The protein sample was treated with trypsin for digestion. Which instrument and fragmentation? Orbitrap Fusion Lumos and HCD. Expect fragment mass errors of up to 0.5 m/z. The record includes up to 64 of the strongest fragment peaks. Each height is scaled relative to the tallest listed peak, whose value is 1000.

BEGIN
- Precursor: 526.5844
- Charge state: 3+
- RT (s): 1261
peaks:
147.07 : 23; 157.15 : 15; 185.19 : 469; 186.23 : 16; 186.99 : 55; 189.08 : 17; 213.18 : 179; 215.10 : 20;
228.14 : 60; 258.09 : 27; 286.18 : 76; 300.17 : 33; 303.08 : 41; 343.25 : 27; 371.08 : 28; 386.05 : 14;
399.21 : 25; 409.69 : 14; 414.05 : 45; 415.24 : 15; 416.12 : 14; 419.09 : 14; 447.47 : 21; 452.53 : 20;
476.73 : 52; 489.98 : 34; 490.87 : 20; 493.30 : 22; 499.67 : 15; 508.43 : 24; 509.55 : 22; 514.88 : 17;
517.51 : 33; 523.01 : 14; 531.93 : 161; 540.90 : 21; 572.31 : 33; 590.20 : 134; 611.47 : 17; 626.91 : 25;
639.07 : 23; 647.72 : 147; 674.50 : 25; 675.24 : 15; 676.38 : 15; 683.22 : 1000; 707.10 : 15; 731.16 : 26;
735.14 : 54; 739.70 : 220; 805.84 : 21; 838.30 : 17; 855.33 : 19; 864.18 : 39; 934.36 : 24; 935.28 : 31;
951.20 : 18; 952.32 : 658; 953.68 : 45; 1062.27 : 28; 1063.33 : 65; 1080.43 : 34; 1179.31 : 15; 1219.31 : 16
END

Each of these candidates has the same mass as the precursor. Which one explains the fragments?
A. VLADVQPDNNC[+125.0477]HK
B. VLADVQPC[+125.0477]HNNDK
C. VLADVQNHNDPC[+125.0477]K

Candidate B: VLADVQPC[+125.0477]HNNDK. Matched b and y ions: 15 for A, 17 for B and 13 for C.

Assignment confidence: 0.99
Fragment ions: 147.07 = y1 +K, 855.33 = y6, 952.32 = y7 +P, 1080.43 = y8 +Q, 540.90 = y8++, 590.20 = y9++ +V, 647.72 = y10++ +D, 683.22 = y11++ +A, 739.70 = y12++ +L, 213.18 = b2 +VL, 399.21 = b4 +AD, 935.28 = y7-NH3, 531.93 = y8-H2O++, 185.19 = a2